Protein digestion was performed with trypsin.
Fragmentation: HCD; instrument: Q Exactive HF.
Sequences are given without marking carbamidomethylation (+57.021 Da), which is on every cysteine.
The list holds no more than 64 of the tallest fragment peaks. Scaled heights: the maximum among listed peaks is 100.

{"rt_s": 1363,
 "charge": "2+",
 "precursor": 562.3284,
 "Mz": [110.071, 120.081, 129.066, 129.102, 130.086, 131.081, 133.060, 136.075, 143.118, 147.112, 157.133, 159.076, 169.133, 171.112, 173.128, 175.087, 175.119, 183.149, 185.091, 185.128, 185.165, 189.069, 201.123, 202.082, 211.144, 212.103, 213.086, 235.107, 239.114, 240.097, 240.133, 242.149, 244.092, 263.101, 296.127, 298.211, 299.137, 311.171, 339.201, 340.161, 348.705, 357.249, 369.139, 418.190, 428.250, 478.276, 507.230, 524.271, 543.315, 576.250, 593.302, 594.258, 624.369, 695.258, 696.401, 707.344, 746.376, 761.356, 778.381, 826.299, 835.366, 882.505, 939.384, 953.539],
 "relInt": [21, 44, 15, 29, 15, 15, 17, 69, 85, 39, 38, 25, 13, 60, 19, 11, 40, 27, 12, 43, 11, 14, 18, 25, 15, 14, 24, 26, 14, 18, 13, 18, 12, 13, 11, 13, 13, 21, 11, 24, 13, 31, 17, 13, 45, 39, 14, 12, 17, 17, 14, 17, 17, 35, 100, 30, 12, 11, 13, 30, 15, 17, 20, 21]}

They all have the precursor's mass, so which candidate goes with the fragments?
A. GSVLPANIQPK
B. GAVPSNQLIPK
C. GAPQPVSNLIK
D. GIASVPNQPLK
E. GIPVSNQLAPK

D, which is GIASVPNQPLK.

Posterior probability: 98%
Ions assigned:
129.102: y1-H2O+
130.086: y1-NH3+
143.118: a2+
147.112: y1+
171.112: b2+
242.149: b3+
311.171: b4-H2O+
339.201: int(QPL)
340.161: int(PNQ)
348.705: y6++
357.249: y3+
428.250: b5+
696.401: y6+
882.505: y8+
953.539: y9+